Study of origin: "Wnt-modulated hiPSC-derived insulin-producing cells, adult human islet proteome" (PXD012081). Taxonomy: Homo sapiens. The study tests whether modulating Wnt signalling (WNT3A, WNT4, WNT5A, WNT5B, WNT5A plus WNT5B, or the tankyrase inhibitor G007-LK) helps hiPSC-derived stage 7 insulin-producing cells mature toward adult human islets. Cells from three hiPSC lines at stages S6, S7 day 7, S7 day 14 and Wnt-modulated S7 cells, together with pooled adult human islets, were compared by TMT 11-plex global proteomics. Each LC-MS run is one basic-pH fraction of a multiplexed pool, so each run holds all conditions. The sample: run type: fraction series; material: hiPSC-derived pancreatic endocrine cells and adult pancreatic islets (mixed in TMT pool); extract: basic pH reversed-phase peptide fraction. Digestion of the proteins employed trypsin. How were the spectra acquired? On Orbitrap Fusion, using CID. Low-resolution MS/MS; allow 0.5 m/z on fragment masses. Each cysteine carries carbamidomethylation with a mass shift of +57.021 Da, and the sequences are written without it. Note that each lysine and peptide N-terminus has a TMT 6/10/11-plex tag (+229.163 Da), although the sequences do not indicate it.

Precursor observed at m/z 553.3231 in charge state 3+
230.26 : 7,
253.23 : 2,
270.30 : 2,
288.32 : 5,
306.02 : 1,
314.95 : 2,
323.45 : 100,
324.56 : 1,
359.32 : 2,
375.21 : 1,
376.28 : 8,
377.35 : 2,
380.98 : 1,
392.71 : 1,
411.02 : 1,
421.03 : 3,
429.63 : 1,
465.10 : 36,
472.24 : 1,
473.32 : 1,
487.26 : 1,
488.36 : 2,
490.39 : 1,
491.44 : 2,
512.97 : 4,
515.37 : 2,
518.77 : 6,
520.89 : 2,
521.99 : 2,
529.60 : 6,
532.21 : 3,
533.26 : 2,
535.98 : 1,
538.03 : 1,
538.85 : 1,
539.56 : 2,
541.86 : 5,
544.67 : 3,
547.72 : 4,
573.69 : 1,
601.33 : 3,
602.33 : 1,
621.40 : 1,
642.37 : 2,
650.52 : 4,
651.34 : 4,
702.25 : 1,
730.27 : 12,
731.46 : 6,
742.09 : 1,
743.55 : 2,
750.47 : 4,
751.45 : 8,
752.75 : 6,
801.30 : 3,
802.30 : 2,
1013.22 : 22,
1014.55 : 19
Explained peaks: 376.28 (y1) | 532.21 (y2) | 323.45 (y3++) | 465.10 (y6++) | 650.52 (y9++) | 601.33 (b3) | 730.27 (b4) | 801.30 (b5) | 1013.22 (b7) | 377.35 (y1 M+1) | 533.26 (y2 M+1) | 602.33 (b3 M+1) | 731.46 (b4 M+1) | 802.30 (b5 M+1)
Candidates, best first:
#1 EIEEAPDIRK	0.99
Modified residues: only the fixed ones; Molecular formula: C67[13C]8H126N16[15N]2O23; Calculated monoisotopic mass: 1656.9452 Da; Intensity explained: 61%; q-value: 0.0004; Source protein: RNA polymerase II subunit A C-terminal domain phosphatase (CTDP1, Q9Y5B0); Taxon: Homo sapiens; Measured neutral mass: 1656.947 Da